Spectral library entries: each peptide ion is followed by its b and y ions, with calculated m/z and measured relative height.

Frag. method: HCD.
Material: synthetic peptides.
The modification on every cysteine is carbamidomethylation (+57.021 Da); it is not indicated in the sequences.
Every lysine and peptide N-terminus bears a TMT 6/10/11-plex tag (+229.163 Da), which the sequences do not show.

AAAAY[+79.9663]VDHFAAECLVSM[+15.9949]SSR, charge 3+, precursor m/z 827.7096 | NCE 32
- 175.119: 7 y1
- 262.151: 4 y2
- 301.207: 7 b1
- 349.183: 5 y3
- 372.244: 8 b2
- 443.282: 6 b3
- 496.218: 3 y4
- 514.319: 9 b4
- 554.755: 100 b8++
- 583.250: 16 y5
- 628.289: 47 b9++
- 663.808: 51 b10++
- 682.319: 8 y6
- 699.326: 26 b11++
- 755.842: 10 y13++
- 757.348: 11 b5
- 763.848: 25 b12++
- 843.863: 15 b13++
- 856.417: 9 b6
- 900.405: 9 b14++
- 949.939: 7 b15++
- 955.434: 11 y8
- 971.444: 36 b7
- 1084.476: 11 y9
- 1155.513: 18 y10
- 1226.550: 20 y11
- 1373.619: 8 y12

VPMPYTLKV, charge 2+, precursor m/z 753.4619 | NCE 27
- 329.239: 100 b1
- 557.332: 7 b3
- 588.428: 2 y3
- 589.346: 8 y8++
- 689.476: 2 y4
- 694.922: 10 b8++
- 949.592: 8 y6
- 1177.685: 44 y8

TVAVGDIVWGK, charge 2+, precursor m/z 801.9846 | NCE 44
- 331.218: 100 b1
- 376.276: 32 y1
- 430.286: 79 b2
- 433.297: 67 y2
- 501.323: 95 b3
- 600.392: 25 b4
- 619.377: 54 y3
- 657.413: 8 b5
- 718.445: 19 y4
- 772.440: 88 b6
- 831.529: 11 y5
- 885.524: 21 b7
- 946.556: 2 y6
- 984.593: 10 b8
- 1003.577: 9 y7
- 1102.646: 3 y8
- 1173.683: 3 y9
- 1272.751: 1 y10